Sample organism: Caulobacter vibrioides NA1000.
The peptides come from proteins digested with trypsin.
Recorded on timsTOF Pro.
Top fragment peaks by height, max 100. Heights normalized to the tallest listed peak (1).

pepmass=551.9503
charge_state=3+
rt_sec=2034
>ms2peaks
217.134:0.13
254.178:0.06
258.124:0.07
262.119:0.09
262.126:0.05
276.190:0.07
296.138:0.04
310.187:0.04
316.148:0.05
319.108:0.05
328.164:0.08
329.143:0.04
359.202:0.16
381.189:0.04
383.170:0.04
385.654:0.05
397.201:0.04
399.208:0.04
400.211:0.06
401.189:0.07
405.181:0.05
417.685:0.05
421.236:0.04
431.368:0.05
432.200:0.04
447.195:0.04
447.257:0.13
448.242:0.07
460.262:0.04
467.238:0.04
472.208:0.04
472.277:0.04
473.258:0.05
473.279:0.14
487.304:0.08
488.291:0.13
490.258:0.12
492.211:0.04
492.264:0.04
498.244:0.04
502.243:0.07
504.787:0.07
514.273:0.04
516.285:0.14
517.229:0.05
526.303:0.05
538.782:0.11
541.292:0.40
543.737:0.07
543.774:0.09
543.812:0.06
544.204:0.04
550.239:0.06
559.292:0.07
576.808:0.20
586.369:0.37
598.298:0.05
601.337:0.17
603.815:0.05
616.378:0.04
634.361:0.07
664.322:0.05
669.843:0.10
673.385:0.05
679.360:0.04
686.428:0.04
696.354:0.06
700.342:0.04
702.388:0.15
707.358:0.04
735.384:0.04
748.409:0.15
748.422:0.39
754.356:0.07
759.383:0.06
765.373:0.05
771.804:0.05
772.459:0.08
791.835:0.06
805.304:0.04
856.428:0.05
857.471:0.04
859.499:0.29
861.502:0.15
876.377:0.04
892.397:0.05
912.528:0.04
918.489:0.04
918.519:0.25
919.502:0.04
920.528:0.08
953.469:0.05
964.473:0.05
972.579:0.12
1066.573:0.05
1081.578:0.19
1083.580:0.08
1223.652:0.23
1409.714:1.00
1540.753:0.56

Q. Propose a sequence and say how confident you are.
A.
* IMADAAYGIFNKPSR	99%

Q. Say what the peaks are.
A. 217.13 is a2 | 329.14 is internal ADAA | 359.20 is y3 | 541.29 is y9^2 | 576.81 is y10^2 | 601.34 is y5 | 603.82 is y11-NH3^2 | 669.84 is y12^2 | 696.35 is y13-H2O^2 | 748.41 is y6 | 861.50 is y7 | 918.52 is y8 | 1081.58 is y9 | 1223.65 is y11 | 1409.71 is y13 | 1540.75 is y14